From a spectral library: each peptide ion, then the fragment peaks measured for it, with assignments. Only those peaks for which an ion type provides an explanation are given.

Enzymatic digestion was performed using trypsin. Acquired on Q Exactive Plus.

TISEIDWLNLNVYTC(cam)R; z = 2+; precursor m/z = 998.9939
159.09 : 42 immonium W, 175.12 : 47 y_1, 187.14 : 657 a_2, 189.09 : 86 int SE-CO, 215.14 : 341 b_2, 217.08 : 331 int SE, 284.16 : 140 b_3-H2O, 302.11 : 81 int DW
302.17 : 110 b_3, 312.15 : 78 int ISE-H2O, 330.16 : 143 int ISE, 335.15 : 45 y_2, 413.20 : 269 b_4-H2O, 415.20 : 82 int IDW, 431.21 : 194 b_4, 436.20 : 219 y_3
445.19 : 147 int SEID, 526.29 : 77 b_5-H2O, 599.26 : 403 y_4, 659.32 : 45 b_6, 698.33 : 155 y_5, 812.37 : 438 y_6, 925.45 : 335 y_7, 1039.49 : 999 y_8
1152.58 : 755 y_9, 1338.66 : 617 y_10, 1436.65 : 81 y_11-NH3, 1453.68 : 859 y_11, 1566.77 : 239 y_12, 1782.85 : 268 y_14
Certainty: confident, 99%